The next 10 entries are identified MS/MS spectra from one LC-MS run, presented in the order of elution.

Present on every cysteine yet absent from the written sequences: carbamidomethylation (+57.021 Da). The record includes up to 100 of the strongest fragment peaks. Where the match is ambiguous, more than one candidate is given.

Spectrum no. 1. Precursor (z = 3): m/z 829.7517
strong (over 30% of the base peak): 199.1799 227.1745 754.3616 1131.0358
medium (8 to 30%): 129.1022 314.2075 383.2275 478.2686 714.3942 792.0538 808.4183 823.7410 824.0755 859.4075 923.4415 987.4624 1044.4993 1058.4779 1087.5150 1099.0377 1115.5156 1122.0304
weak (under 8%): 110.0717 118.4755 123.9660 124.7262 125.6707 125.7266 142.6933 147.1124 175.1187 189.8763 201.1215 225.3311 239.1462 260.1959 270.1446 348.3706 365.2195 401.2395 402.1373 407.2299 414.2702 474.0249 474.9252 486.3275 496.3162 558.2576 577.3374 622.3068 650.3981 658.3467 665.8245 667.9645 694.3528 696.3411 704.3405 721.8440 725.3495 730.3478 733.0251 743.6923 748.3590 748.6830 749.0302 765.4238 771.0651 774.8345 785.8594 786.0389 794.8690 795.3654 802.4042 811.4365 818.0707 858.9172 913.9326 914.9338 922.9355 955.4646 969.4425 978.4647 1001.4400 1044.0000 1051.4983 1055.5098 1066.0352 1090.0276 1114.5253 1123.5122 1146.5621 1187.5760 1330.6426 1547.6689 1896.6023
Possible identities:
* IISSIEQKEESKGNDDHVAM[Oxidation]IK (confidence 99%)
Mods: oxidation on M20; Theoretical neutral mass: 2486.2323 Da; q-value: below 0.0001; Protein: 14-3-3 domain-containing protein (AXG93_1130s1190, A0A176VJA6); Stretches of unproven order: N14-D16
Peaks accounted for: {"199.1799": "a2", "1131.0358": "y20^2+", "227.1745": "b2", "754.3616": "y20^3+", "1099.0377": "y20-CH4SO^2+", "824.0755": "p-NH3^3+", "987.4624": "y17^2+", "792.0538": "y21^3+", "808.4183": "p-CH4SO^3+", "383.2275": "b4-H2O", "1122.0304": "y20-H2O^2+", "129.1022": "y1-H2O", "1115.5156": "y10", "478.2686": "y4", "923.4415": "y16^2+ 13C", "714.3942": "y6", "314.2075": "b3", "1087.5150": "y19^2+", "1058.4779": "y9", "823.7410": "p-H2O^3+", "1044.4993": "y18^2+ 13C", "665.8245": "y12^2+", "922.9355": "y16^2+", "725.3495": "y19^3+", "558.2576": "y10^2+", "978.4647": "y17-H2O^2+", "858.9172": "y15^2+", "147.1124": "y1", "955.4646": "y17-CH4SO^2+", "496.3162": "b5-H2O", "1187.5760": "y21^2+", "260.1959": "y2", "1114.5253": "b20^2+", "401.2395": "b4", "913.9326": "y16-H2O^2+", "795.3654": "y14^2+ 13C", "622.3068": "y11^2+", "1044.0000": "y18^2+", "577.3374": "y5", "414.2702": "y4-CH4SO", "765.4238": "y7-CH4SO", "794.8690": "y14^2+", "1330.6426": "y12", "407.2299": "y3", "785.8594": "y14-H2O^2+", "730.3478": "y13^2+", "650.3981": "y6-CH4SO", "201.1215": "int. IS", "110.0717": "Imm-H", "721.8440": "y13-NH3^2+"}

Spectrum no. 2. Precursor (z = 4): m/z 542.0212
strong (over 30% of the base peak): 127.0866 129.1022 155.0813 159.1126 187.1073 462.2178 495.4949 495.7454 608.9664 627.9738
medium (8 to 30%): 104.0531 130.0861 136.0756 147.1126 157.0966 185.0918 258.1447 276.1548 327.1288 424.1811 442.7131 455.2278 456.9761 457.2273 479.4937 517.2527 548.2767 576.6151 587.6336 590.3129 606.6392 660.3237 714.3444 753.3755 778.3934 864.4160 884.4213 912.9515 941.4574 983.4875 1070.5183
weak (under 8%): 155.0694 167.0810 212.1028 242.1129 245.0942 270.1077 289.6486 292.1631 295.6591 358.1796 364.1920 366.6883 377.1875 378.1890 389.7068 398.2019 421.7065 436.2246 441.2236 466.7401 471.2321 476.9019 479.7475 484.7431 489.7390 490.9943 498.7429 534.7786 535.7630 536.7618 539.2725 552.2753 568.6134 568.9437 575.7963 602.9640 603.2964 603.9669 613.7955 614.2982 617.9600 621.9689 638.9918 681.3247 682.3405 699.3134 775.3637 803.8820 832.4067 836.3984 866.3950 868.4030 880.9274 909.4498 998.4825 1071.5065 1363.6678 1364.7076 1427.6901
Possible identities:
* VSPGPGDKPM[Oxidation]ISVMYKGEEK (confidence 99%)
Mods: oxidation on M10; Theoretical neutral mass: 2164.0544 Da; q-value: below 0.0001; Protein: Uncharacterized protein (AXG93_3506s1130, A0A176VKF2); Stretches of unproven order: G6-D7, P9-I11
Peaks accounted for: {"495.4949": "y18^4+", "608.9664": "y16^3+", "495.7454": "y18^4+ 13C", "159.1126": "a2", "155.0813": "int. PG", "627.9738": "y17^3+", "129.1022": "y1-H2O", "187.1073": "b2", "127.0866": "int. PG-CO", "462.2178": "y4", "884.4213": "y7", "660.3237": "y18^3+", "864.4160": "y15^2+", "753.3755": "y6", "941.4574": "y17^2+", "276.1548": "y2", "587.6336": "b17^3+", "136.0756": "Imm-Y", "590.3129": "y5", "147.1126": "y1", "912.9515": "y16^2+", "983.4875": "y8", "258.1447": "y2-H2O", "1070.5183": "y9", "157.0966": "int. SP-CO", "442.7131": "y7^2+", "576.6151": "y15^3+", "424.1811": "int. PGPGD", "104.0531": "Imm-M", "714.3444": "y12^2+", "778.3934": "y13^2+", "185.0918": "int. SP", "130.0861": "y1-NH3", "327.1288": "int. GPGD", "548.2767": "b11^2+", "517.2527": "y19^4+", "398.2019": "int. PGDK", "552.2753": "int. PGPGDK", "568.9437": "b16^3+ 13C", "292.1631": "int. YK", "270.1077": "int. PGD", "245.0942": "int. PM[Oxidation]", "377.1875": "y6^2+", "167.0810": "int. SP-H2O", "539.2725": "b11-H2O^2+", "471.2321": "y17^4+", "568.6134": "b16^3+", "242.1129": "int. SPG", "295.6591": "y5^2+", "866.3950": "y7-H2O", "535.7630": "y9^2+", "212.1028": "int. GPG", "1427.6901": "y12", "880.9274": "b17^2+", "358.1796": "int. PM[Oxidation]I"}

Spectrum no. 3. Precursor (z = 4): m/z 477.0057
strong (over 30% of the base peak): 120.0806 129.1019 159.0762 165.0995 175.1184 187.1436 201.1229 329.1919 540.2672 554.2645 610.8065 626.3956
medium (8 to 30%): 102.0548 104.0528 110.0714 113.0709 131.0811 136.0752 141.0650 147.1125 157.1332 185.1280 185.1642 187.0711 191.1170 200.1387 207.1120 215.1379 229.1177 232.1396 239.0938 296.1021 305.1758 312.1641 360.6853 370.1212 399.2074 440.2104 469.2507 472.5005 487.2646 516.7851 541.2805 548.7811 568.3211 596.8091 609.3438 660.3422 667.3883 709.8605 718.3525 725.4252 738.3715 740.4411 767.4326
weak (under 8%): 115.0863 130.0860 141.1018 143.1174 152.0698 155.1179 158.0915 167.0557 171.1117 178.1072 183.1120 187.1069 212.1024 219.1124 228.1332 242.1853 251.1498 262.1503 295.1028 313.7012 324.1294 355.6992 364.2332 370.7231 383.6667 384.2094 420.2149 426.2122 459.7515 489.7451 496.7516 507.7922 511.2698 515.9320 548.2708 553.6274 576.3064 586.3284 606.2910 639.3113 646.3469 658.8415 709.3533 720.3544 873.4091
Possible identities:
* DLLKNECPHIVVGTPGR (confidence 99%)
Mods: only the fixed ones; Theoretical neutral mass: 1903.9938 Da; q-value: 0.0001; Stretches of unproven order: D1-L2, L3-K4, N5-E6, P8-H9, G13-T14
Peaks accounted for: {"329.1919": "y3", "554.2645": "b9^2+", "201.1229": "a2", "165.0995": "y3^2+", "175.1184": "y1", "610.8065": "b10^2+", "232.1396": "y2", "110.0714": "Imm-H", "660.3422": "b11^2+", "596.8091": "y11^2+", "229.1177": "b2", "469.2507": "y5-H2O", "487.2646": "y5", "102.0548": "Imm-E", "568.3211": "y6-H2O", "667.3883": "y7-H2O", "709.8605": "y13-H2O^2+ 13C", "472.5005": "p-H2O^4+", "312.1641": "y3-NH3", "718.3525": "y13^2+", "207.1120": "y4-NH3^2+", "158.0915": "y1-NH3", "709.3533": "y13-H2O^2+", "873.4091": "b7", "507.7922": "y10-H2O^2+", "586.3284": "y6"}

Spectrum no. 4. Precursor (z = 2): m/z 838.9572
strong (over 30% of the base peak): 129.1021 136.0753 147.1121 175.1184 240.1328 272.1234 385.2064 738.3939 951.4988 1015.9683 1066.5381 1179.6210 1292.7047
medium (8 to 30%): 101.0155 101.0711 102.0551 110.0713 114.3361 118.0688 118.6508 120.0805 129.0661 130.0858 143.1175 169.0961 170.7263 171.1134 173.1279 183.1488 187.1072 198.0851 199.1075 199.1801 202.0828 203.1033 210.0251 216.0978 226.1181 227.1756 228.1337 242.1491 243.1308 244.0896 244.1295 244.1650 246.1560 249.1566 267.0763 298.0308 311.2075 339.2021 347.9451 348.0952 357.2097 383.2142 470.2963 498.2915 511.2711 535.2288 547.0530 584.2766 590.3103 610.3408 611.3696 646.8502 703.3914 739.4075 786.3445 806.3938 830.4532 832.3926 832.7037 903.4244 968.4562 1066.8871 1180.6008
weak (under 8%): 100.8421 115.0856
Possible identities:
* GDVLLLDNVQVQHAR (confidence 99%)
Mods: none; Theoretical neutral mass: 1675.9006 Da; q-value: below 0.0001; Stretches of unproven order: G1-V3, N8-V9
Peaks accounted for: {"1066.5381": "y9", "1179.6210": "y10", "272.1234": "b3", "175.1184": "y1", "385.2064": "b4", "1292.7047": "y11", "738.3939": "y6", "951.4988": "y8", "498.2915": "b5", "199.1801": "int. LL-CO", "511.2711": "y4", "703.3914": "y12^2+", "110.0713": "Imm-H", "383.2142": "y3", "357.2097": "a4", "590.3103": "y10^2+", "646.8502": "y11^2+", "228.1337": "int. VQ", "610.3408": "y5", "227.1756": "int. LL", "470.2963": "a5", "611.3696": "b6", "244.1295": "a3", "246.1560": "y2", "101.0711": "Imm-Q"}

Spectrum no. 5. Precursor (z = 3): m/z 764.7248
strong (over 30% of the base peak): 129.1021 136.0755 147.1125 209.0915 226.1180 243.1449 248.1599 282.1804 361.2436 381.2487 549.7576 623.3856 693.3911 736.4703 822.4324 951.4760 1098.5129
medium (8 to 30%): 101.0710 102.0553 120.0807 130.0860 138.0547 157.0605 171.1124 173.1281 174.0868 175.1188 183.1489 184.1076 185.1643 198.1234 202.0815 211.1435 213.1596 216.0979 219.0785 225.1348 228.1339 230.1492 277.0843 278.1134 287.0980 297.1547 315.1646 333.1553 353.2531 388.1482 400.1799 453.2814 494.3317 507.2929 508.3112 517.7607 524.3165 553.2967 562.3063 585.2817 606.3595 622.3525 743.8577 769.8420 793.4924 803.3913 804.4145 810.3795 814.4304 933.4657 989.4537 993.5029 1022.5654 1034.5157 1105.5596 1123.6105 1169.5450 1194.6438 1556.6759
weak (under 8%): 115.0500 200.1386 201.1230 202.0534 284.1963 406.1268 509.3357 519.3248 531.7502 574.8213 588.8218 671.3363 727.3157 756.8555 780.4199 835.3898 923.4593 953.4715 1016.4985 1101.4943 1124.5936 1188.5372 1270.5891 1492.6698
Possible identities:
* NKPLAVIGGGDTAM[Oxidation]EEANFLTK (confidence 99%)
Mods: oxidation on M14; Theoretical neutral mass: 2291.1467 Da; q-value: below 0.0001; Stretches of unproven order: N1-K2, P3-L4, G9-D11
Peaks accounted for: {"129.1021": "y1-H2O", "951.4760": "y8", "226.1180": "b2-NH3", "248.1599": "y2", "822.4324": "y7", "381.2487": "int. PLAV", "693.3911": "y6", "1098.5129": "y9", "623.3856": "b6", "243.1449": "b2", "147.1125": "y1", "282.1804": "int. PLA", "736.4703": "b7", "361.2436": "y3", "549.7576": "y9^2+", "1034.5157": "y9-CH4SO", "494.3317": "int. PLAVI", "508.3112": "y4", "622.3525": "y5", "120.0807": "Imm-F", "130.0860": "y1-NH3", "1169.5450": "y10", "524.3165": "b5", "211.1435": "int. PL", "277.0843": "int. M[Oxidation]E", "185.1643": "int. VI-CO", "1022.5654": "b11", "183.1489": "int. PL-CO", "287.0980": "int. GGGD", "1194.6438": "b13", "517.7607": "y9-CH4SO^2+", "933.4657": "y8-H2O", "553.2967": "b12-H2O^2+", "225.1348": "b2-H2O", "1123.6105": "b12", "213.1596": "int. VI", "102.0553": "Imm-E", "606.3595": "b6-NH3", "562.3063": "b12^2+", "803.3913": "y16-CH4SO^2+", "230.1492": "y2-H2O", "228.1339": "int. IGG", "171.1124": "int. AV", "219.0785": "int. AM[Oxidation]", "1556.6759": "y15", "453.2814": "b4", "585.2817": "y10^2+", "507.2929": "b5-NH3", "769.8420": "y15-H2O^2+", "804.4145": "y7-H2O", "793.4924": "b8", "333.1553": "int. ANF", "835.3898": "y16^2+", "1270.5891": "y11", "406.1268": "int. M[Oxidation]EE", "284.1963": "int. LAV", "588.8218": "b13-H2O^2+", "115.0500": "int. GG", "1016.4985": "y20-H2O^2+", "671.3363": "b14^2+"}

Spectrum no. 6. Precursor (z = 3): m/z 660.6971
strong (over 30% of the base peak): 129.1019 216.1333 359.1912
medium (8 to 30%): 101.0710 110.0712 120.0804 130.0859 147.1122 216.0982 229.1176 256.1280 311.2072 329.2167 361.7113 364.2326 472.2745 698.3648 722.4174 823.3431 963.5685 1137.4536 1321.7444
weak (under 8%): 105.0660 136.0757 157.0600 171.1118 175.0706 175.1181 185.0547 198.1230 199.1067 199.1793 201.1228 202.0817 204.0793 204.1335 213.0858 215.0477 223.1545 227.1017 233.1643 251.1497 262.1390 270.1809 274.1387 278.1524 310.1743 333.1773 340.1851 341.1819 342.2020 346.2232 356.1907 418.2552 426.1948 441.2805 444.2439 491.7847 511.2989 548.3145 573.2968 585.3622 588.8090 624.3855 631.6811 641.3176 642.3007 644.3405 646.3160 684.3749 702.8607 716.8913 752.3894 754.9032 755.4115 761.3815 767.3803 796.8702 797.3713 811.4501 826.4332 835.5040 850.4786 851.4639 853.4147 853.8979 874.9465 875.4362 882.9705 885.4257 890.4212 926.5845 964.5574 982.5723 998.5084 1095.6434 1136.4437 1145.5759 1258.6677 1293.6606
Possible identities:
* SKLDSQPELFIHIIPDK (confidence 99%)
Mods: none; Theoretical neutral mass: 1979.0728 Da; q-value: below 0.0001; Protein: Histidine kinase/HSP90-like ATPase domain-containing protein (AXG93_4689s1050, A0A176WK91); Stretches of unproven order: S5-Q6, P7-E8
Peaks accounted for: {"129.1019": "y1-H2O", "359.1912": "y3", "216.1333": "b2", "147.1122": "y1", "120.0804": "Imm-F", "1321.7444": "y11", "110.0712": "Imm-H", "722.4174": "y6", "361.7113": "y6^2+", "698.3648": "b12^2+", "130.0859": "y1-NH3", "472.2745": "y4", "364.2326": "int. IHI", "101.0710": "Imm-Q", "329.2167": "b3", "311.2072": "b3-H2O", "229.1176": "int. LD", "216.0982": "int. SQ", "227.1017": "int. PE", "982.5723": "y8", "882.9705": "y15^2+", "262.1390": "y2", "1258.6677": "b11", "835.5040": "y7", "1145.5759": "b10", "885.4257": "b8", "755.4115": "b13^2+ 13C", "199.1067": "b2-NH3", "585.3622": "y5", "198.1230": "b2-H2O", "998.5084": "b9", "631.6811": "y16^3+", "964.5574": "y8-H2O", "851.4639": "b15-NH3^2+", "444.2439": "b4", "340.1851": "int. PEL", "341.1819": "y3-H2O", "1095.6434": "y9", "573.2968": "b10^2+", "826.4332": "y14^2+", "754.9032": "b13^2+", "251.1497": "int. IH", "511.2989": "int. LFIH", "716.8913": "y12-NH3^2+", "491.7847": "y8^2+", "418.2552": "y7^2+", "201.1228": "int. LD-CO", "811.4501": "b14^2+", "213.0858": "int. PD", "641.3176": "b6-H2O", "642.3007": "b6-NH3", "223.1545": "int. IH-CO"}

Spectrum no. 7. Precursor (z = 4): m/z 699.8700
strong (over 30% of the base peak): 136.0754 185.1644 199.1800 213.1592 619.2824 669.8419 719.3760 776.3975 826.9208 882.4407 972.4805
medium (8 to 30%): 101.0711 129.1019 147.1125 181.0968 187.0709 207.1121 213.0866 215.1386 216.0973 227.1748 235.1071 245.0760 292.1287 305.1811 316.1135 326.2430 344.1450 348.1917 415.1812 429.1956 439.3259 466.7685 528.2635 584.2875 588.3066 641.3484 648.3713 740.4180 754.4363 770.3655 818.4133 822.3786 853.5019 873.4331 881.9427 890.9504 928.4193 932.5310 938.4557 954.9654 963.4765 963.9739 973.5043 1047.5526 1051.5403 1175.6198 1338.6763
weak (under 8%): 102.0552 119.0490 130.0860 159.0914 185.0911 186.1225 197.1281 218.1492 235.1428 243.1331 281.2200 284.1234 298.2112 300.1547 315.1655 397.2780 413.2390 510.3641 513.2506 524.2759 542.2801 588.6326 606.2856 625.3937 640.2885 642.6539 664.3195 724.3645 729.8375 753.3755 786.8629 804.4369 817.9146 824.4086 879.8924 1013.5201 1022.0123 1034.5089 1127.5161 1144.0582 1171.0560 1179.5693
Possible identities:
* LVLLADEVYQTNVYQDQRPFVSAK (confidence 99%)
Mods: none; Theoretical neutral mass: 2795.4494 Da; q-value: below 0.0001; Protein: Aminotransferase class I/classII large domain-containing protein (AXG93_4689s1670, A0A176WKI5); Stretches of unproven order: L1-V2, Q17-R18, P19-V21
Peaks accounted for: {"136.0754": "Imm-Y", "185.1644": "a2", "213.1592": "b2", "826.9208": "y14^2+", "669.8419": "y11^2+", "776.3975": "y13^2+", "972.4805": "y16^2+", "882.4407": "y15-NH3^2+", "719.3760": "y12^2+", "199.1800": "int. LL-CO", "326.2430": "b3", "890.9504": "y15^2+", "963.9739": "y16-NH3^2+", "227.1748": "int. LL", "292.1287": "int. YQ", "588.3066": "y10^2+", "963.4765": "y16-H2O^2+", "316.1135": "int. ADE", "754.4363": "b7", "932.5310": "y8", "305.1811": "y3", "1338.6763": "y11", "245.0760": "int. DE", "853.5019": "b8", "216.0973": "int. TN", "818.4133": "y14-NH3^2+", "466.7685": "y8^2+", "881.9427": "y15-H2O^2+", "147.1125": "y1", "344.1450": "int. DEV", "415.1812": "int. ADEV", "429.1956": "int. LADE", "187.0709": "int. AD", "129.1019": "y1-H2O", "648.3713": "y6", "101.0711": "Imm-Q", "1047.5526": "y9", "1175.6198": "y10", "439.3259": "b4", "1179.5693": "y20^2+", "397.2780": "int. VLLA", "1022.0123": "y17^2+", "510.3641": "b5", "218.1492": "y2", "102.0552": "Imm-E", "1144.0582": "y19^2+", "413.2390": "int. LLAD", "130.0860": "y1-NH3", "824.4086": "y21^3+", "625.3937": "b6", "1171.0560": "y20-NH3^2+", "298.2112": "int. LLA", "300.1547": "int. LAD", "315.1655": "int. TNV", "524.2759": "y9^2+", "817.9146": "y14-H2O^2+"}
Further peaks fit a co-eluting peptide: ELPDANMSIEDLWANHSR [z=3] - b2 243.1331, y4 513.2506, y5 584.2875, b6 640.2885, y6 770.3655, y9 1127.5161

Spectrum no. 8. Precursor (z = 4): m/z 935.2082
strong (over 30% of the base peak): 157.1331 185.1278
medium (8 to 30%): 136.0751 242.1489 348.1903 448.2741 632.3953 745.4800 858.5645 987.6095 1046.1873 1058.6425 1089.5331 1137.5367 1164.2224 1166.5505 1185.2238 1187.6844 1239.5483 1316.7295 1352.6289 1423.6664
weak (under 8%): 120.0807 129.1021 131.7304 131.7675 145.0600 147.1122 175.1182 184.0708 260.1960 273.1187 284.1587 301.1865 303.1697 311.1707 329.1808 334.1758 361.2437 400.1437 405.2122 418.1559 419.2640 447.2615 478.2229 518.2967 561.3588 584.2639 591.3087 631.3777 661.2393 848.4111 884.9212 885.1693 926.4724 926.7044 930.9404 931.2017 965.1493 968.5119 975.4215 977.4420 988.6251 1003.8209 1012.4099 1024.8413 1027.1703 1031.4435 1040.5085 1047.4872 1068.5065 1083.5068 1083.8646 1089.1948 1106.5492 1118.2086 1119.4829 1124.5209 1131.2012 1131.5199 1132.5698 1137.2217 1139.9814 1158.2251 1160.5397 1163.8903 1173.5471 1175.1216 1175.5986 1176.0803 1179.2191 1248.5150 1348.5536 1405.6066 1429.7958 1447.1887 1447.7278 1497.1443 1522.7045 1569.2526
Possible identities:
* AIGSGSEGADSSLQEHYNKEM[Oxidation]TLEEAELLALSTLK (confidence 99%)
Mods: oxidation on M21; Theoretical neutral mass: 3736.7989 Da; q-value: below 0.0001; Stretches of unproven order: A1-I2, A9-D10, S11-T22
Peaks accounted for: {"157.1331": "a2", "185.1278": "b2", "1185.2238": "y33^3+", "632.3953": "y6", "745.4800": "y7", "242.1489": "b3", "1046.1873": "y28^3+", "448.2741": "y4", "1316.7295": "y12", "987.6095": "y9", "1089.5331": "y29^3+ 13C", "858.5645": "y8", "1187.6844": "y11", "1058.6425": "y10", "136.0751": "Imm-Y", "561.3588": "y5", "1118.2086": "y30^3+", "1137.2217": "y31^3+", "329.1808": "b4", "147.1122": "y1", "361.2437": "y3", "145.0600": "int. GS", "1089.1948": "y29^3+", "129.1021": "y1-H2O", "1429.7958": "y13", "930.9404": "p-NH3^4+", "1027.1703": "y27^3+", "301.1865": "a4", "584.2639": "b7-H2O", "260.1960": "y2", "311.1707": "b4-H2O", "965.1493": "y25^3+"}
Further peaks fit a co-eluting peptide: LAYVALDFEQELDTSR [z=2] - y1 175.1182, b3 348.1903, b4 447.2615, y4 478.2229, b5 518.2967, y5 591.3087, b6 631.3777, y7 848.4111, y9 1124.5209, y10 1239.5483, y11 1352.6289, y12 1423.6664

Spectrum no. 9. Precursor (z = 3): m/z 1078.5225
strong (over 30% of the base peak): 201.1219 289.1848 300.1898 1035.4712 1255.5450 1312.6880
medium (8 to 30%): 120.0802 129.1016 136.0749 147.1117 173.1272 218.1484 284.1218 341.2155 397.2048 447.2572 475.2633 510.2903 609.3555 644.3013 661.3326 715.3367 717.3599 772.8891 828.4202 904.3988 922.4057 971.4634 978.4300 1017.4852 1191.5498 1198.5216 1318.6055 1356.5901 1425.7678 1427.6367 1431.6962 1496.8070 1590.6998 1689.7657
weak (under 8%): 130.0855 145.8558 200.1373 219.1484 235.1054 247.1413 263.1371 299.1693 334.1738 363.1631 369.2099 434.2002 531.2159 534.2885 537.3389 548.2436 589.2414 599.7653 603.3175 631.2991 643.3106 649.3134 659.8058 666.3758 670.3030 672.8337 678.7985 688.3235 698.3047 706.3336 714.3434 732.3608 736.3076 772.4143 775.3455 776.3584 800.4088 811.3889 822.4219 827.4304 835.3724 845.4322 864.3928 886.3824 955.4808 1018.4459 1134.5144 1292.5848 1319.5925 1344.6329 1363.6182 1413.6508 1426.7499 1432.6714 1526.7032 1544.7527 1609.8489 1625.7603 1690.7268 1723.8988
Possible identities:
* SIVFSDGSELPADLIVYATGYGNM[Oxidation]NQWAAK (confidence 99%)
Mods: oxidation on M24; Theoretical neutral mass: 3232.5387 Da; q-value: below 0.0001; Protein: indole-3-pyruvate monooxygenase (Mp_6g01420, A0AAF6BME2); Stretches of unproven order: S1-I2, S8-E9, L10-D13, Y21-G22
Peaks accounted for: {"201.1219": "b2", "300.1898": "b3", "1255.5450": "y11", "289.1848": "y3", "218.1484": "y2", "136.0749": "Imm-Y", "1356.5901": "y12", "284.1218": "int. PAD", "475.2633": "y4", "173.1272": "a2", "1198.5216": "y10", "147.1117": "y1", "397.2048": "int. LPAD", "1427.6367": "y13", "510.2903": "int. PADLI", "609.3555": "int. PADLIV", "1590.6998": "y14", "120.0802": "Imm-F", "971.4634": "y9-CH4SO", "1431.6962": "b14", "1017.4852": "b10-H2O", "1318.6055": "b13", "1191.5498": "y11-CH4SO", "717.3599": "y6", "129.1016": "y1-H2O", "447.2572": "b4", "978.4300": "y8", "922.4057": "b9", "904.3988": "b9-H2O", "1689.7657": "y15", "130.0855": "y1-NH3", "678.7985": "y12^2+", "1292.5848": "y12-CH4SO", "864.3928": "y7", "263.1371": "int. VY", "247.1413": "int. VF", "334.1738": "int. VFS", "235.1054": "int. FS", "219.1484": "int. VF-CO", "534.2885": "b5", "649.3134": "b6", "599.7653": "y10^2+", "200.1373": "y2-H2O", "688.3235": "b7-H2O", "1625.7603": "y15-CH4SO", "631.2991": "b6-H2O", "603.3175": "y5", "706.3336": "b7"}

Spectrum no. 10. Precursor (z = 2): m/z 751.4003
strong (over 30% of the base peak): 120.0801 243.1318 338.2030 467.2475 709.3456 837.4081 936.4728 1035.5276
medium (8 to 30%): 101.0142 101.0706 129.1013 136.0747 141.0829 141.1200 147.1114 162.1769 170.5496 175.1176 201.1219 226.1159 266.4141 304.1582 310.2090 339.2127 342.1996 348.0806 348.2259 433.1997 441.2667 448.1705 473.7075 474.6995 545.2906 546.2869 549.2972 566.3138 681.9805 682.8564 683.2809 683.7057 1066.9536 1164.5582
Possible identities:
* [Gln->pyro-Glu]-QIIEVVQYIEER (confidence 99%)
Mods: cyclisation to pyroglutamate on the N-terminus; Theoretical neutral mass: 1500.7824 Da; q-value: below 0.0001; Stretches of unproven order: Q1-I3
Peaks accounted for: {"936.4728": "y7", "467.2475": "b4", "837.4081": "y6", "243.1318": "int. IE", "709.3456": "y5", "338.2030": "b3", "1035.5276": "y8", "433.1997": "y3", "304.1582": "y2", "136.0747": "Imm-Y", "566.3138": "b5", "546.2869": "y4", "549.2972": "b5-NH3", "175.1176": "y1", "342.1996": "int. IEV", "441.2667": "int. IEVV", "101.0706": "Imm-Q", "310.2090": "a3"}

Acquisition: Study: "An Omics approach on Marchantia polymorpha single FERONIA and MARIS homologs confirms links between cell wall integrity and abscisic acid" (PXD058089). The sample analysed here came from Marchantia polymorpha. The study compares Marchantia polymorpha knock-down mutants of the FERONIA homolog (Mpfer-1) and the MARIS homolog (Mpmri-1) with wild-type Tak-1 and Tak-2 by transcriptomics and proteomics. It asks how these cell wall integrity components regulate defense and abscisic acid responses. Sample conditions: run type: fraction series; material: thallus with rhizoids; pooled conditions: Tak-1, Tak-2, Mpfer-1, Mpmri-1; extract: strong cation exchange fractionation; fraction: SCX fraction 8. Protein cleavage by trypsin. Run on Q Exactive Plus, fragmented with HCD.